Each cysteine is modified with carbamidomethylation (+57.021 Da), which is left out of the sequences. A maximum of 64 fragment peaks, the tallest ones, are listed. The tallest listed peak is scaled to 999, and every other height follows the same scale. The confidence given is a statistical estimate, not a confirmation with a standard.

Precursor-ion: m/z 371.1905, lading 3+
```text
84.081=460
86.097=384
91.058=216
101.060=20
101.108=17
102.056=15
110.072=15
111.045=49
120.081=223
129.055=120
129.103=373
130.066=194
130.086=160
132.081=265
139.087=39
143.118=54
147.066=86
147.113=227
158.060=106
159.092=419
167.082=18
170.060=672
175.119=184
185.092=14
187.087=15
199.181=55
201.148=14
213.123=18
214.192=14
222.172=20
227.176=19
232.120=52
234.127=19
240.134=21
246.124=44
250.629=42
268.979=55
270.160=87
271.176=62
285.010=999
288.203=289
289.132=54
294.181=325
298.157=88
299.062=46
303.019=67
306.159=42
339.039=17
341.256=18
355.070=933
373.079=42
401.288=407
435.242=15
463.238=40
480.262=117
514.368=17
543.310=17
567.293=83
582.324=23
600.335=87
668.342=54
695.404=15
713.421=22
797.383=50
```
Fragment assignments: imm. K-NH3 = 84.081, imm. K = 101.108, imm. E = 102.056, imm. F = 120.081, y1-H2O = 129.103, y1-NH3 = 130.086, y1 = 147.113, imm. W = 159.092, y3-NH3(2+) = 232.120, y2 = 294.181, b2-NH3 = 298.157, y7(2+) = 463.238, y3 = 480.262, y4 = 567.293, y5 = 668.342, y6 = 797.383
Leading candidate: WKETSWFK, high, 99%
PTMs: none
Cleavages seen: 7 of 7
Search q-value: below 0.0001
Protein match: Large ribosomal subunit protein eL14 domain-containing protein (BJF96_g8771, A0A2J8E1S0)

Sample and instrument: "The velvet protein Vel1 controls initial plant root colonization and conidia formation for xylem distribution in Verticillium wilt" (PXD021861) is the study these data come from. Sample source (organism): Verticillium dahliae JR2. The sample: strain: JR2; material: mycelium; medium: potato dextrose medium; time: 72 h growth; extract: GFP-Trap affinity pull-down. Enzyme used for proteolysis: trypsin. Instrument used: Q Exactive HF. Multiply charged fragments may be listed at their singly charged m/z, since the data were charge-deconvoluted.